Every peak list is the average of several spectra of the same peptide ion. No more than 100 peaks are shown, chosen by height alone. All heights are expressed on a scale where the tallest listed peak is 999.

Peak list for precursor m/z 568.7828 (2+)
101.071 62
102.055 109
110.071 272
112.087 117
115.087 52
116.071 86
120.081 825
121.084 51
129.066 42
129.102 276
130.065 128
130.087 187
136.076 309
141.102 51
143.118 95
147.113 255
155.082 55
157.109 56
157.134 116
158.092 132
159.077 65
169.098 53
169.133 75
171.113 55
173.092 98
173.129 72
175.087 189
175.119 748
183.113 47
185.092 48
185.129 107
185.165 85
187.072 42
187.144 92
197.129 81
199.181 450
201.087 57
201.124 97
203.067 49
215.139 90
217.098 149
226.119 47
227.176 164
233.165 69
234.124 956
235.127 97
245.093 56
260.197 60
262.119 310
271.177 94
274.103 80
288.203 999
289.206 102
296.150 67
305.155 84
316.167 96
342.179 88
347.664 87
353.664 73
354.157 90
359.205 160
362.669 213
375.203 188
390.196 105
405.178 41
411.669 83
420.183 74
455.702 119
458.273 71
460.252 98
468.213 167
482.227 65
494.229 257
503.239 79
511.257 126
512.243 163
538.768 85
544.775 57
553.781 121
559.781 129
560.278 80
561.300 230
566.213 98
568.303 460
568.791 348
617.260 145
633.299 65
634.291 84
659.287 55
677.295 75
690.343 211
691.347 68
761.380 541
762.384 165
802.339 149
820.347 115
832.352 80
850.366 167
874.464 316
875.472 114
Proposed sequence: N(+0.98)FLAETGDIR
Est. probability: 99%
Other possibilities: none found
Molecular formula: C49H77N13O18 | Calculated mass: 1135.5510 Da | Share of listed intensity explained: 36% | Taxon: Escherichia coli
Fragment matches: imm. E 102.055, imm. R-NH3 112.087, imm. F 120.081, imm. F+i 121.084, y_1-H2O 157.109, y_1-NH3 158.092, y_1 175.119, b_2-H2O 245.093, y_2-NH3 271.177, int. TGD 274.103, y_2 288.203, y_2+i 289.206, y_4 460.252, precursor-H2O^2 559.781, precursor-H2O^2+i 560.278, y_5 561.300, precursor^2 568.791, y_6 690.343, y_6+i 691.347, y_7 761.380, y_7+i 762.384, y_8 874.464, y_8+i 875.472

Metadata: Biological source: Escherichia coli. Fragmented using HCD.